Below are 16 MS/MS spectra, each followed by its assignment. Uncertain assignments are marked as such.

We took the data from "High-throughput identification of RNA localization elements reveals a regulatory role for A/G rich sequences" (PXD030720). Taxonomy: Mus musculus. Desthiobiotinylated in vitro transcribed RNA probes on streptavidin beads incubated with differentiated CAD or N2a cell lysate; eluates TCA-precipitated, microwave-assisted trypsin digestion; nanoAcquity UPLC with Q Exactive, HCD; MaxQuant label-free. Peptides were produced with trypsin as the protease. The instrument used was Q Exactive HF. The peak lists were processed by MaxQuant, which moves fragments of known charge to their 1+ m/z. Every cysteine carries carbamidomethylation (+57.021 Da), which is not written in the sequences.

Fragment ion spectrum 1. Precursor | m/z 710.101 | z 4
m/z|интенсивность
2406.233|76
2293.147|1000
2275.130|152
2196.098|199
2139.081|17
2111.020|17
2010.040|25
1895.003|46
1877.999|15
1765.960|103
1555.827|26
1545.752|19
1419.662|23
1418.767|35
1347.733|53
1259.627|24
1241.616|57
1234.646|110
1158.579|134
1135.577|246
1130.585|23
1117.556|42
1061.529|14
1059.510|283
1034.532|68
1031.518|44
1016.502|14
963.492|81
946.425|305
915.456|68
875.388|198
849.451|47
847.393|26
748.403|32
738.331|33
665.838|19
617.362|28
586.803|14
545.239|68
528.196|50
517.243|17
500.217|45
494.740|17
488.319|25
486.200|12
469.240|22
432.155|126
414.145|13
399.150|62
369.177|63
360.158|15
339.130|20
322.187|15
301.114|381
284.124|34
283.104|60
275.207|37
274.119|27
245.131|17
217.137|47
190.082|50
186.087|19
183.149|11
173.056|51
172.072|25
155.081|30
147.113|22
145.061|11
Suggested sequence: DGQMLPGEDEPLHALVTANTMENVKK [high, 99%]
Calculated monoisotopic mass: 2836.3735 Da
Protein match: Splicing factor 1 (Sf1, Q64213)
Location: 192-217
Residues the ladder does not order: D1-G2, P11-L12, N23-V24
Peaks accounted for: 145.06 -> a2 | 147.11 -> y1 | 155.08 -> internal-PG | 173.06 -> b2 | 186.09 -> internal-GQ | 217.14 -> internal-ML-28 | 245.13 -> internal-ML | 275.21 -> y2 | 283.10 -> b3-18 | 284.12 -> internal-PGE | 301.11 -> b3 | 322.19 -> internal-LHA | 399.15 -> internal-PGED | 414.15 -> b4-18 | 432.16 -> b4 | 488.32 -> y4 | 517.24 -> a5 | 528.20 -> internal-PGEDE | 545.24 -> b5 | 617.36 -> y5 | 748.40 -> y6 | 849.45 -> y7 | 963.49 -> y8 | 1034.53 -> y9 | 1061.53 -> y19-17^2 | 1135.58 -> y10 | 1234.65 -> y11 | 1347.73 -> y12 | 1418.77 -> y13 | 1555.83 -> y14 | 1765.96 -> y16 | 1895.00 -> y17 | 2010.04 -> y18 | 2139.08 -> y19 | 2196.10 -> y20 | 2275.13 -> y21-18 | 2293.15 -> y21 | 2406.23 -> y22

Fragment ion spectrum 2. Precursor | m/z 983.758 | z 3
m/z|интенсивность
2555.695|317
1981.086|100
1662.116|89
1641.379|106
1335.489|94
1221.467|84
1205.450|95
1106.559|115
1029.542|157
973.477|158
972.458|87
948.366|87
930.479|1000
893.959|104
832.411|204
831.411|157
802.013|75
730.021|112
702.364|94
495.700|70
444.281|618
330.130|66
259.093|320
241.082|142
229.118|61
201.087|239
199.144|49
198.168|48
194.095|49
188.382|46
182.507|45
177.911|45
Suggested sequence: AEVEEEMEEEEAEEEQVVEEEPTVK [fairly high, 90%]
Calculated monoisotopic mass: 2948.2492 Da
Protein match: Nucleolar protein 58 (Nop58, Q6DFW4)
Location: 468-492
Residues the ladder does not order: A1-E2, V3-E10, E11-Q16, P22-K25
Peaks accounted for: 199.14 -> internal-VV | 201.09 -> b2 | 229.12 -> internal-EV | 241.08 -> internal-EE-18 | 259.09 -> internal-EE | 330.13 -> internal-EEA | 444.28 -> y4 | 702.36 -> y6 | 831.41 -> y7 | 930.48 -> y8 | 1029.54 -> y9 | 1205.45 -> b10

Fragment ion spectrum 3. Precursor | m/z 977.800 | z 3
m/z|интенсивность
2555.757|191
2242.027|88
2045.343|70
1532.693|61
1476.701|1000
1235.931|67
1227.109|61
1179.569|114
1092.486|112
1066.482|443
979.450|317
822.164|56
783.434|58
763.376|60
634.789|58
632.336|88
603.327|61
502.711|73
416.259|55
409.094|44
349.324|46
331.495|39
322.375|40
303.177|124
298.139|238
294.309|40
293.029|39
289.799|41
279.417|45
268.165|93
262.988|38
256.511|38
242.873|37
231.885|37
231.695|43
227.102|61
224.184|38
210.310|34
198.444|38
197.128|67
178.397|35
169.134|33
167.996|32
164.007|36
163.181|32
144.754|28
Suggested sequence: AEAESGLGSPTSTPVAPEALSSEMSELGAR [fairly high, 90%]
Calculated monoisotopic mass: 2930.3815 Da
Protein match: Calmodulin-regulated spectrin-associated protein 3 (Camsap3, Q80VC9)
Location: 578-607
Residues the ladder does not order: A1-A16, P17-A19, S22-E23, S25-E26, G28-R30
Peaks accounted for: 169.13 -> internal-PV-28 | 197.13 -> internal-PV | 227.10 -> internal-PE | 268.17 -> internal-PVA | 298.14 -> internal-APE | 303.18 -> y3 | 416.26 -> y4 | 632.34 -> y6 | 763.38 -> y7 | 979.45 -> y9 | 1066.48 -> y10 | 1179.57 -> y11 | 1476.70 -> y14

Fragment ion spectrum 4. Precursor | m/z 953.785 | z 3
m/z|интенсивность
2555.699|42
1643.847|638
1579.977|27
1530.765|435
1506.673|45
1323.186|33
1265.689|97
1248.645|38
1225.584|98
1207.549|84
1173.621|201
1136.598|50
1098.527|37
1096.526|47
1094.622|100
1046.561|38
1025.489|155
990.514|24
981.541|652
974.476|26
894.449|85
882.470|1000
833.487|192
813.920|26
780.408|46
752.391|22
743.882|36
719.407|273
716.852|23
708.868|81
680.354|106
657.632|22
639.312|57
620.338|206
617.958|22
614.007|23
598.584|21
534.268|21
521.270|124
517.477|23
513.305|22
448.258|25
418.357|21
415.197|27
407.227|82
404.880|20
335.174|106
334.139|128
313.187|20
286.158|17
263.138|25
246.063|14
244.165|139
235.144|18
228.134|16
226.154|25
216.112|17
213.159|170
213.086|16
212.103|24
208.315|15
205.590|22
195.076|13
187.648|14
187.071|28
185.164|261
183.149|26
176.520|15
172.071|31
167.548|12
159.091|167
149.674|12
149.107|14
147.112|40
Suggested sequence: EGFVSFDNPASAQTAIQAMNGFQIGMK [fairly high, 90%]
Calculated monoisotopic mass: 2858.3368 Da
Protein match: Isoform 4 of CUGBP Elav-like family member 4 (Celf4, Q7TSY6-4)
Location: 414-440
Residues the ladder does not order: E1-G2, V4-Q17, G21-Q23, G25-M26
Peaks accounted for: 147.11 -> y1 | 187.07 -> b2 | 334.14 -> b3 | 335.17 -> y3 | 415.20 -> b4-18 | 448.26 -> y4 | 780.41 -> y7 | 894.45 -> y8 | 1025.49 -> y9 | 1096.53 -> y10 | 1207.55 -> y11-17

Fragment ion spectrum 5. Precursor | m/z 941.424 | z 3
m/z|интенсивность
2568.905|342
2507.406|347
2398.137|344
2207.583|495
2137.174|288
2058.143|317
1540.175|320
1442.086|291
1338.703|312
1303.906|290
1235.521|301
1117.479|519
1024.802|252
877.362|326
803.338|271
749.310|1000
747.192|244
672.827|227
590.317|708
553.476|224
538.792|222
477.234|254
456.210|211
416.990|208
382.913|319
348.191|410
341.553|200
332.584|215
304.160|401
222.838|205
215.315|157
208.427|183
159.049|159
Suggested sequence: ALYLEPSDGVSPTQETGEAQSQDDER [low, 60%]
Peaks accounted for: 304.16 -> y2 | 348.19 -> b3 | 456.21 -> internal-PTQE | 590.32 -> b5 | 749.31 -> y6 | 877.36 -> y7 | 1235.52 -> y11

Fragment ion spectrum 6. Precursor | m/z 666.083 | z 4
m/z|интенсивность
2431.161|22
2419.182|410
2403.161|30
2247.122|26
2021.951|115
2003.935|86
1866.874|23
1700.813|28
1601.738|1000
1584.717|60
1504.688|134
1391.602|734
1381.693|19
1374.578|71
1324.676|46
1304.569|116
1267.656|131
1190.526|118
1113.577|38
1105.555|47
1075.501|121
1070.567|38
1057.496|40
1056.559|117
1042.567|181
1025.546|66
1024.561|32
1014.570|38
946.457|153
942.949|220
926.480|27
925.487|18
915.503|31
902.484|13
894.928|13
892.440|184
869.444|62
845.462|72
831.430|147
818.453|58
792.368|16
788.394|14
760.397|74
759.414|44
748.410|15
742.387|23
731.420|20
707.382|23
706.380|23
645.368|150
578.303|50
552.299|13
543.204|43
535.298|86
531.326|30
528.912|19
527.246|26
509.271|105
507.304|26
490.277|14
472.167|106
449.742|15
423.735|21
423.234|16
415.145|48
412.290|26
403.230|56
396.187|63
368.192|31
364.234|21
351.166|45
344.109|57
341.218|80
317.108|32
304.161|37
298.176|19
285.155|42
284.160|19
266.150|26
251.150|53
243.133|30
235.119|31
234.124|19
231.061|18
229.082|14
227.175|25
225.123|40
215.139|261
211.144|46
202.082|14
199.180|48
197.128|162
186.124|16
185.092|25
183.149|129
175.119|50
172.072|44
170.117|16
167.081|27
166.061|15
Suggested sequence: EIGNLLHPSVPISNDEDADNKVER [high, 99%]
Calculated monoisotopic mass: 2660.3042 Da
Protein match: Serine--tRNA ligase, cytoplasmic (Sars1, P26638)
Location: 134-157
Residues the ladder does not order: E1-I2, G3-L6, P8-S9
Peaks accounted for: 167.08 -> internal-PS-18 | 172.07 -> internal-GN | 175.12 -> y1 | 183.15 -> internal-PI-28 | 185.09 -> internal-PS | 197.13 -> internal-VP | 199.18 -> internal-LL-28 | 202.08 -> internal-SN | 211.14 -> internal-PI | 215.14 -> a2 | 225.12 -> b2-18 | 227.18 -> internal-LL | 235.12 -> internal-HP | 243.13 -> b2 | 251.15 -> internal-LH | 266.15 -> internal-PSV-18 | 284.16 -> internal-PSV | 285.16 -> internal-IGN | 298.18 -> internal-PIS | 304.16 -> y2 | 317.11 -> internal-SND | 341.22 -> internal-NLL | 364.23 -> internal-LLH | 396.19 -> b4-18 | 403.23 -> y3 | 509.27 -> b5-18 | 527.25 -> internal-PISND | 531.33 -> y4 | 645.37 -> y5 | 742.39 -> y6-18 | 759.41 -> b7-18 | 760.40 -> y6 | 792.37 -> y14-18^2 | 831.43 -> y7 | 942.95 -> y17^2 | 946.46 -> y8 | 1042.57 -> b10-18 | 1057.50 -> y9-18 | 1075.50 -> y9 | 1190.53 -> y10 | 1304.57 -> y11 | 1374.58 -> y12-17 | 1391.60 -> y12 | 1504.69 -> y13 | 1584.72 -> y14-17 | 1601.74 -> y14 | 1700.81 -> y15 | 1866.87 -> y17-18 | 2003.94 -> y18-18 | 2021.95 -> y18 | 2419.18 -> y22

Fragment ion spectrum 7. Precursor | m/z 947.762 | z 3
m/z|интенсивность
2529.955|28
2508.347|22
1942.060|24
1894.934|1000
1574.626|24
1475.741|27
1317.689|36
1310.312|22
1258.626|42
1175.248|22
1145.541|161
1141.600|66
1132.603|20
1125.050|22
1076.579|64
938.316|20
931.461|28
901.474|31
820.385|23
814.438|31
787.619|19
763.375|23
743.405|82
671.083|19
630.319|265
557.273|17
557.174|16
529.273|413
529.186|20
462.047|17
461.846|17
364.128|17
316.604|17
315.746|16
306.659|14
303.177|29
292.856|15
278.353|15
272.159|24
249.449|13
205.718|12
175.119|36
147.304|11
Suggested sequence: ENSSEMDYLENATVIDESALTPEQR [fairly high, 90%]
Calculated monoisotopic mass: 2840.2658 Da
Protein match: Terminal uridylyltransferase 4 (Tut4, B2RX14)
Location: 270-294
Residues the ladder does not order: E1-V14, D16-E17, P22-E23
Peaks accounted for: 175.12 -> y1 | 272.16 -> internal-ATV | 303.18 -> y2 | 306.66 -> y5-18^2 | 529.19 -> b5-18 | 529.27 -> y4 | 630.32 -> y5 | 743.41 -> y6 | 814.44 -> y7 | 901.47 -> y8 | 938.32 -> b8-18 | 1145.54 -> y10 | 1258.63 -> y11

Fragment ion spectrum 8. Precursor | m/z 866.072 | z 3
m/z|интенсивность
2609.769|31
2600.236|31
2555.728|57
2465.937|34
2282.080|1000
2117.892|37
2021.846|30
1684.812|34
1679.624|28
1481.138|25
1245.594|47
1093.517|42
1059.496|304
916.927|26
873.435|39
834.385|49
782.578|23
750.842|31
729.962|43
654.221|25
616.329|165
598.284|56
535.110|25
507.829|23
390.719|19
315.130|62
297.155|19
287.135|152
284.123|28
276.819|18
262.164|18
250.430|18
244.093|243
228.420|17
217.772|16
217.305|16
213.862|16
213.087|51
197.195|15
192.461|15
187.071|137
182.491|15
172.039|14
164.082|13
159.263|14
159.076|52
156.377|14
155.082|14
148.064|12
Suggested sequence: GEGAPGEEGKPDVQSVGEQEPTEAAK [fairly high, 90%]
Calculated monoisotopic mass: 2595.1936 Da
Protein match: Zinc finger CCCH domain-containing protein 18 (Zc3h18, Q0P678)
Location: 155-180
Residues the ladder does not order: G1-E2, P5-K10, P11-Q14, S15-V16, G17-E18, Q19-E20, P21-K26
Peaks accounted for: 155.08 -> internal-PG | 159.08 -> a2 | 187.07 -> b2 | 213.09 -> internal-PD | 244.09 -> b3 | 284.12 -> internal-PGE | 287.14 -> a4 | 315.13 -> b4 | 598.28 -> internal-PGEEGK | 616.33 -> y6 | 834.39 -> y16-17^2 | 873.44 -> y8 | 1059.50 -> y10 | 1245.59 -> y12 | 1684.81 -> y16 | 2282.08 -> y22

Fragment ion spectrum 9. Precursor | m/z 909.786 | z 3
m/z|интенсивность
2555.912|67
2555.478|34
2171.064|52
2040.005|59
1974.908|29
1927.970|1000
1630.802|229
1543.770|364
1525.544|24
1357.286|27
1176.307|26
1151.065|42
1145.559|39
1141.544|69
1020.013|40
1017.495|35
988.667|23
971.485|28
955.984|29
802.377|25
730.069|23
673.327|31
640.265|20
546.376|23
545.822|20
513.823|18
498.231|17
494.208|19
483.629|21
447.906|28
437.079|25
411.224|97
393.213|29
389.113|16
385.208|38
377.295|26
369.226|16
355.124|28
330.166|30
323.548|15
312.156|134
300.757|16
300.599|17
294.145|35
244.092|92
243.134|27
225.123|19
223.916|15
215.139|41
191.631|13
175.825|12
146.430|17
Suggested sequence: ELSVQDQPSLSPTSLQNASSHTTTAK [fairly high, 90%]
Calculated monoisotopic mass: 2726.3359 Da
Protein match: CCR4-NOT transcription complex subunit 4 (Cnot4, Q8BT14)
Location: 422-447
Residues the ladder does not order: E1-L2, V4-Q5, D6-Q7, P8-L10, P12-L15, N17-K26
Peaks accounted for: 215.14 -> a2 | 225.12 -> b2-18 | 243.13 -> b2 | 244.09 -> internal-QD | 312.16 -> b3-18 | 330.17 -> b3 | 385.21 -> internal-PSLS | 411.22 -> b4-18 | 955.98 -> y19-17^2 | 1017.50 -> y10 | 1020.01 -> y20-17^2 | 1141.54 -> y22-17^2 | 1145.56 -> y11 | 1543.77 -> y15 | 1630.80 -> y16 | 1927.97 -> y19 | 2171.06 -> y21

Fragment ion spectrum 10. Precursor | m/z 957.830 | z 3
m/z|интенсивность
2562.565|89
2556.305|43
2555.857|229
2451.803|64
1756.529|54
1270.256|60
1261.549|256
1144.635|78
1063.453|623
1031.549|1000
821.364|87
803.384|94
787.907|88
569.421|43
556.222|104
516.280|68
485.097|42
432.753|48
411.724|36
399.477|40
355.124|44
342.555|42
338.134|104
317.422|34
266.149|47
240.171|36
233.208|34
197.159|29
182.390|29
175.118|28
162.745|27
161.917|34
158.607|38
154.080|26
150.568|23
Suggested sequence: EPEAEPPAPPQVSVEVALPPPVEHEVK [low, 60%]
Peaks accounted for: 266.15 -> internal-PPA | 338.13 -> b3-18 | 516.28 -> y9^2 | 556.22 -> b5 | 821.36 -> b8 | 1031.55 -> y9 | 1144.64 -> y10

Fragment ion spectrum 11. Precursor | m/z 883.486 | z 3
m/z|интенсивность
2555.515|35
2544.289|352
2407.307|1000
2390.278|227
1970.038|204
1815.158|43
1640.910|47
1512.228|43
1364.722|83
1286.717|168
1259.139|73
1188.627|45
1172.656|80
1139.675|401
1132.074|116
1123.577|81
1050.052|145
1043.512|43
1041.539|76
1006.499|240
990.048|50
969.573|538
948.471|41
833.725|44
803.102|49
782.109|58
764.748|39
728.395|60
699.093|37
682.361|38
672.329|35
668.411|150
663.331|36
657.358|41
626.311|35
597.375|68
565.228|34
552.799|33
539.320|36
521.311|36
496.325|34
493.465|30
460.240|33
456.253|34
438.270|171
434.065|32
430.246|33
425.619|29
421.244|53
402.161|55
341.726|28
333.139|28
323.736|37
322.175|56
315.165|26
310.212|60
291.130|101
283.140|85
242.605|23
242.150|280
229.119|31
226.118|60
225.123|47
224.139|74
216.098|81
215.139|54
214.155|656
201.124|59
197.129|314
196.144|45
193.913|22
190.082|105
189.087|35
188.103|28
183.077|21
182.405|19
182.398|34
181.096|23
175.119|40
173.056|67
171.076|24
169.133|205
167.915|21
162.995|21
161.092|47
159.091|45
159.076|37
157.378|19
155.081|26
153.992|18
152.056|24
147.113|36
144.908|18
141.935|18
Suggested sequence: QIPVLQTNNGPSLM[+15.9949]GLSTIATHLVK [fairly high, 90%]
Calculated monoisotopic mass: 2647.4367 Da
Protein match: Eukaryotic translation elongation factor 1 epsilon-1 (Eef1e1, Q9D1M4)
Location: 29-53
Residues the ladder does not order: Q1-I2, P3-V4, L5-Q6, T7-N9, G10-L13, G15-L16, S17-I19, H22-V24
Peaks accounted for: 147.11 -> y1 | 155.08 -> internal-GP | 161.09 -> internal-ST-28 | 169.13 -> internal-PV-28 | 171.08 -> internal-ST-18 | 188.10 -> internal-TN-28 | 189.09 -> internal-ST | 197.13 -> internal-PV | 201.12 -> internal-SL | 214.16 -> a2 | 215.14 -> internal-TI | 216.10 -> internal-TN | 224.14 -> b2-18 | 225.12 -> b2-17 | 242.15 -> b2 | 310.21 -> internal-IPV | 322.18 -> b3-17 | 421.24 -> b4-17 | 438.27 -> b4 | 496.33 -> y4 | 539.32 -> internal-PVLQT | 597.38 -> y5 | 668.41 -> y6 | 803.10 -> y23^3 | 969.57 -> y9 | 1139.68 -> y11 | 1286.72 -> y12 | 1640.91 -> y16 | 1970.04 -> y19 | 2390.28 -> y23-17 | 2407.31 -> y23

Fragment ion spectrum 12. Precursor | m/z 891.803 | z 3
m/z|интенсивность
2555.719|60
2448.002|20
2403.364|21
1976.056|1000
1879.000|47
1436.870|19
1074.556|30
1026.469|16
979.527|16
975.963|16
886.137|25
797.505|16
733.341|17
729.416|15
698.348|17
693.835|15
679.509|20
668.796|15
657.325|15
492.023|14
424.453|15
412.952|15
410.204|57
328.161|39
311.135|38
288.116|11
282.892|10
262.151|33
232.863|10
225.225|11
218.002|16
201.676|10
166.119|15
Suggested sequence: QAQVVGDPPGSPSPVQRPTTLALDSR [low, 60%]
Peaks accounted for: 262.15 -> y2 | 311.14 -> b3-17 | 328.16 -> b3 | 410.20 -> b4-17 | 698.35 -> b7 | 979.53 -> y19-18^2 | 1074.56 -> y21^2 | 1879.00 -> y18 | 1976.06 -> y19

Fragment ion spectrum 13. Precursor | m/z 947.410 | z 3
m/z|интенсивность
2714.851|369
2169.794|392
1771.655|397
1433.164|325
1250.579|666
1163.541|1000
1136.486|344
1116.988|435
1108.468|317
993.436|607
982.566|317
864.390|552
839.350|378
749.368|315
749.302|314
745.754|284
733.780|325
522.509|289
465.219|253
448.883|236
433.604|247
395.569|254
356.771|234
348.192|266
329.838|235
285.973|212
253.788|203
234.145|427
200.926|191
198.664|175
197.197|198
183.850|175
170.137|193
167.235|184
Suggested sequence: QQTQTDNIADSDDSASGIEDTADDLSK [low, 60%]
Peaks accounted for: 234.15 -> y2 | 749.37 -> y7 | 864.39 -> y8 | 993.44 -> y9 | 1163.54 -> y11 | 1250.58 -> y12

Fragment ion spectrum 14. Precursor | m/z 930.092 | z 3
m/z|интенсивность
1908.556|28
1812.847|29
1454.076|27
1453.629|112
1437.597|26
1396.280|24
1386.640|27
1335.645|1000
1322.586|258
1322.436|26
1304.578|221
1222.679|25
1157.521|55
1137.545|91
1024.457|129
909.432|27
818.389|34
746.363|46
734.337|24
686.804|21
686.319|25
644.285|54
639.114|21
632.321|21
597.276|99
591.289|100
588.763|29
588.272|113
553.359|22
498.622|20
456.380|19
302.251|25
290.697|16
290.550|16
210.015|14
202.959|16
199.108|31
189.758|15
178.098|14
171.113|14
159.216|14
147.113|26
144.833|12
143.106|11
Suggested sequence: QPRPEPEEETEMPTLDYNDQIEK [fairly high, 90%]
Calculated monoisotopic mass: 2787.2545 Da
Protein match: Adipocyte enhancer-binding protein 1 (Aebp1, Q640N1)
Location: 216-238
Residues the ladder does not order: Q1-T10, P13-T14, D19-E22
Peaks accounted for: 147.11 -> y1 | 171.11 -> internal-PT-28 | 199.11 -> internal-PT | 588.27 -> b10-18^2 | 588.76 -> b10-17^2 | 591.29 -> b5-17 | 597.28 -> b10^2 | 632.32 -> y5 | 746.36 -> y6 | 909.43 -> y7 | 1024.46 -> y8 | 1137.55 -> y9 | 1304.58 -> b11-18 | 1322.59 -> b11 | 1335.65 -> y11 | 1453.63 -> b12

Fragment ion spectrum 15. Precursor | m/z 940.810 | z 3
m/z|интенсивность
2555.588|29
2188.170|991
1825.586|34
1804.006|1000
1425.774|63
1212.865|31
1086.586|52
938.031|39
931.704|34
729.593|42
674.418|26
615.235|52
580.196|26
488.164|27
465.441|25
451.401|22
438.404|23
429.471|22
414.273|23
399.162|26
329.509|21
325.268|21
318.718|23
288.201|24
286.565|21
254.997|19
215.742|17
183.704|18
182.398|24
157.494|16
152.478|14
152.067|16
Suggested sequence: GSNSASEPSEAPPAIQTVTNHALSVTVR [low, 60%]
Peaks accounted for: 399.16 -> b5-18 | 615.24 -> b7-18 | 674.42 -> y6 | 938.03 -> y18^2 | 1425.77 -> y13 | 1804.01 -> y17 | 2188.17 -> y21

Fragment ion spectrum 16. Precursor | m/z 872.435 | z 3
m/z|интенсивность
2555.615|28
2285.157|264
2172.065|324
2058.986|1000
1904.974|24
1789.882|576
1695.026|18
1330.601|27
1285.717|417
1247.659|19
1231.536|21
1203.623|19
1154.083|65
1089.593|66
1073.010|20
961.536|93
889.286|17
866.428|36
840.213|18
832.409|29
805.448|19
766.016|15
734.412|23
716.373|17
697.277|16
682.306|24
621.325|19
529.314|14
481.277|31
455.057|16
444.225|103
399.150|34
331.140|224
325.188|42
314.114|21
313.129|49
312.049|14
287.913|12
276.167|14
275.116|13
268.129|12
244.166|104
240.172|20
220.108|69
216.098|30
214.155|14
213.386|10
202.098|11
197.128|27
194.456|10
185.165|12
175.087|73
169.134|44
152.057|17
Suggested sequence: TNVGYNPSPGDEVPVQGVAITFEPK [fairly high, 90%]
Calculated monoisotopic mass: 2614.2915 Da
Protein match: Voltage-dependent L-type calcium channel subunit beta-1 (Cacnb1, Q8R3Z5)
Location: 107-131
Residues the ladder does not order: T1-N2, V3-E12, P14-V15, G17-V18, T21-E23, P24-K25
Peaks accounted for: 216.10 -> b2 | 244.17 -> y2 | 325.19 -> internal-PVQ | 399.15 -> internal-PGDE | 481.28 -> y9^2 | 621.33 -> y5 | 734.41 -> y6 | 805.45 -> y7 | 866.43 -> precursor-18^3 | 961.54 -> y9 | 1089.59 -> y10 | 1231.54 -> b12 | 1285.72 -> y12 | 1330.60 -> b13